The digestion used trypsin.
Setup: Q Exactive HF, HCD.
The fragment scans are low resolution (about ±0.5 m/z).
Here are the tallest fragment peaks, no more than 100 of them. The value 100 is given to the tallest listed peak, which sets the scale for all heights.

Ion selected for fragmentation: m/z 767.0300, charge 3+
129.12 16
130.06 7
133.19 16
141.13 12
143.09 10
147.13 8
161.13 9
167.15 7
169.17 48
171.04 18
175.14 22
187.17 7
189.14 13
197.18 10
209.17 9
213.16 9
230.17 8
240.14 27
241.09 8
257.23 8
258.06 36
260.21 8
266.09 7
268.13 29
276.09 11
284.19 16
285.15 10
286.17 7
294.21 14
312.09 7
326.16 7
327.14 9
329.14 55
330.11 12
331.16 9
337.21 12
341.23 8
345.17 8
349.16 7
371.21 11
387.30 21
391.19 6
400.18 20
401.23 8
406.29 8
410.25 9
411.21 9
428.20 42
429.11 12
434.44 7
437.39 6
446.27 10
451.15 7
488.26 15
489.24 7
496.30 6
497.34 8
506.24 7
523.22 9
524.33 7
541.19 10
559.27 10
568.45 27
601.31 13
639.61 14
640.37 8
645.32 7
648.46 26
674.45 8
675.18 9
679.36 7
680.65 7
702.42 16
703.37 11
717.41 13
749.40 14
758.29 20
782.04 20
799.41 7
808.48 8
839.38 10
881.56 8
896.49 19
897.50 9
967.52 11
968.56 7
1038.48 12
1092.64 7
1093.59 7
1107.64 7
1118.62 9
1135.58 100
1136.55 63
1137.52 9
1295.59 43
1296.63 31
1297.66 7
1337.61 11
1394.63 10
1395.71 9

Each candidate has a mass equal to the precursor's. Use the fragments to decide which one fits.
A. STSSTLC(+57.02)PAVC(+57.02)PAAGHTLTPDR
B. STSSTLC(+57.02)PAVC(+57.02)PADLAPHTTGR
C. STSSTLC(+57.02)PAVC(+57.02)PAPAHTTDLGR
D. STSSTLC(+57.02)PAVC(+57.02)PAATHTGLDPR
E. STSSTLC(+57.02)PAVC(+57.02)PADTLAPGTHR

Choice A, STSSTLC(+57.02)PAVC(+57.02)PAAGHTLTPDR. Matched b and y fragment ions: 18 for A, 15 for B, 16 for C, 15 for D and 14 for E.

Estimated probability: 99%
Fragment assignments:
  161.13 a2
  171.04 b2-H2O
  175.14 y1
  189.14 b2
  258.06 b3-H2O
  276.09 b3
  345.17 b4-H2O
  387.30 y3
  446.27 b5-H2O
  488.26 y4
  559.27 b6-H2O or y11-H2O²⁺
  568.45 y11²⁺
  601.31 y5
  648.46 y12²⁺
  702.42 y6
  782.04 y15²⁺
  799.41 b16²⁺
  839.38 y7
  896.49 y8
  897.50 y8 13C
  967.52 y9
  968.56 y9 13C
  1038.48 y10
  1118.62 y11-NH3
  1135.58 y11
  1136.55 y11 13C
  1295.59 y12
  1296.63 y12 13C
  1394.63 y13
  1395.71 y13 13C